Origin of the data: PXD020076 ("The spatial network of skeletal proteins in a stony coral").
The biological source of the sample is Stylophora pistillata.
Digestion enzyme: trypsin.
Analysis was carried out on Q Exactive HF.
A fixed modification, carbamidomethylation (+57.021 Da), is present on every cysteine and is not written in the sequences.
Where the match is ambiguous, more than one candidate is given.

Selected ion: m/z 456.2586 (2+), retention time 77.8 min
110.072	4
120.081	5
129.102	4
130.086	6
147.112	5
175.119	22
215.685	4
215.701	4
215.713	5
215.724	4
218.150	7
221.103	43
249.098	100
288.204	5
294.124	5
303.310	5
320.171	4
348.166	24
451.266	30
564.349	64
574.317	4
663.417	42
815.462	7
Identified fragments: 249.098 is b2+, 564.349 is y4+, 221.103 is a2+, 663.417 is y5+, 451.266 is y3+, 348.166 is b3+, 175.119 is y1+, 288.204 is y2+, 110.072 is Imm-H, 320.171 is a3+
Plausible peptides:
* [Gln->pyro-Glu]-QHVLYIR	99%
Error: +0.2 ppm | Explained intensity: 84% | Cleavages seen: 5 of 6 | Organism: Stylophora pistillata | Measured neutral mass: 910.503 Da